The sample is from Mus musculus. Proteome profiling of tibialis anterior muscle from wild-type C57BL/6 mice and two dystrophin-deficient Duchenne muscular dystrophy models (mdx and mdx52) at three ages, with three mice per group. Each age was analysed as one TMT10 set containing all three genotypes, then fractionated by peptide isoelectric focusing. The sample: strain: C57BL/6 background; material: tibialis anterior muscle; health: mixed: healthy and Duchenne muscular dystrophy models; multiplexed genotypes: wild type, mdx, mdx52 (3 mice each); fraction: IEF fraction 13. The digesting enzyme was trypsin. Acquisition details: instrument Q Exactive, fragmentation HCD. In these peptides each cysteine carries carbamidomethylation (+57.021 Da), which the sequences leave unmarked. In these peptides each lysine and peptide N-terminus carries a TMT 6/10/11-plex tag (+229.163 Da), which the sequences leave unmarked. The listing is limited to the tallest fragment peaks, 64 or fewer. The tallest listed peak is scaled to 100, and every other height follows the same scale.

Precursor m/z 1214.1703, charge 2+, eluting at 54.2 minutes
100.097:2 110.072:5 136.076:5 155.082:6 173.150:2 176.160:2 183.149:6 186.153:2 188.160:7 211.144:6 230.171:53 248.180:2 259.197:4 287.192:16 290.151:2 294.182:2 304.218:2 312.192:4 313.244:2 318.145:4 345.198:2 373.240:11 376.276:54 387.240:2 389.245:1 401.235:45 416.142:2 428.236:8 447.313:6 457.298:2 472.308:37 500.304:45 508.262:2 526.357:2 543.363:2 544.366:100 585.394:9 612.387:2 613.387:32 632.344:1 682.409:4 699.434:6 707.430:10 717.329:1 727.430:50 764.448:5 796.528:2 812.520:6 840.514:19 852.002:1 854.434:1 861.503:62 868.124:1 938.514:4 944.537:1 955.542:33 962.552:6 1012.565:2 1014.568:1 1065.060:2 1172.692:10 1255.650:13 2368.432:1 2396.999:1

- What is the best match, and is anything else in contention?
  GNVLNLN[+0.9840]GAGDPLTPGYPAK (99%)

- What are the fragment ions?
  376.28,y1
447.31,y2
544.37,y3
707.43,y4
764.45,y5
861.50,y6
962.55,y7
1172.69,y9
287.19,b1
401.24,b2
500.30,b3
613.39,b4
727.43,b5
840.51,b6
955.54,b7
1012.57,b8
1255.65,b11
526.36,y3-H2O
944.54,y7-H2O
938.51,b7-NH3
259.20,a1
373.24,a2
472.31,a3
585.39,a4
699.43,a5
812.52,a6
155.08,internal PG
183.15,internal PL-CO
211.14,internal PL
294.18,internal PLT-H2O
312.19,internal PLT
318.15,internal PGY
136.08,imm(Y)
230.17,whole tag